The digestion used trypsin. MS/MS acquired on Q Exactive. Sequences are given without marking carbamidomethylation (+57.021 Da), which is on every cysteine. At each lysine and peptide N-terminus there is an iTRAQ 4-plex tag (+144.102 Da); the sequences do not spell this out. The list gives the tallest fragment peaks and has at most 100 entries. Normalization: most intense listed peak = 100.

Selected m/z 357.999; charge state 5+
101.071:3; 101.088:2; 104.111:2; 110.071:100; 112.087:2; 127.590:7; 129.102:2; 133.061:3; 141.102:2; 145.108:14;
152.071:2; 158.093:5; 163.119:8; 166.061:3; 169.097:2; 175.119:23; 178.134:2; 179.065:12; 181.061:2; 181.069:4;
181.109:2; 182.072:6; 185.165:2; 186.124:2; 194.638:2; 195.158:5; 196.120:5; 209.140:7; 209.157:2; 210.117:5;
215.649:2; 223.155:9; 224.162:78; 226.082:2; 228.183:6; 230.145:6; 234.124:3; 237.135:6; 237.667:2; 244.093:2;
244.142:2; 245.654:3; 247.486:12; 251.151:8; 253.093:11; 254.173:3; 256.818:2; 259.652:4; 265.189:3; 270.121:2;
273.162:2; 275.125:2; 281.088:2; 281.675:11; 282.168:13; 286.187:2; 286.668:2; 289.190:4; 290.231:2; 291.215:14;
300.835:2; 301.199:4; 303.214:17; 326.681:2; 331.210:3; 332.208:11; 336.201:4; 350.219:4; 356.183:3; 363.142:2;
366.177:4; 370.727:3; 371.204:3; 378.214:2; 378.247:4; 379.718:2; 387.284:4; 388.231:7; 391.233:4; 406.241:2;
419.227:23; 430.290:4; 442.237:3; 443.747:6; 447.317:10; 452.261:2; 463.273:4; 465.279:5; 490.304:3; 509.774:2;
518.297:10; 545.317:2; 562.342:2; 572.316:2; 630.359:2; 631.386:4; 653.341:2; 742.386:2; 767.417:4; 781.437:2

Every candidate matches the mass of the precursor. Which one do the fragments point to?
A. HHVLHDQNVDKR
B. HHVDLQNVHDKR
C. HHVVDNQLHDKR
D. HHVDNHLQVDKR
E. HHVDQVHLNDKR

A

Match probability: 99%
Identified fragments:
101.071	immonium Q
110.071	immonium H
112.087	immonium R-NH3
145.108	tag ion
158.093	y1-NH3
175.119	y1
209.140	internal-HV-CO
210.117	b2^2+
215.649	y2-NH3^2+
223.155	internal-LH-CO
224.162	y2^2+
237.135	internal-HV
244.093	internal-DQ
251.151	internal-LH
253.093	internal-HD
254.173	a1
256.818	b5^3+
259.652	b3^2+
273.162	y3-NH3^2+
281.675	y3^2+
282.168	b1
331.210	y4^2+
350.219	internal-HVL
366.177	internal-LHD
379.718	y5-NH3^2+
388.231	y5^2+
391.233	a2
419.227	b2
430.290	y2-NH3
442.237	b6^2+
443.747	y6-NH3^2+
447.317	y2
452.261	y6^2+
490.304	a3
509.774	y7^2+
518.297	b3
545.317	y3-NH3
562.342	y3
631.386	b4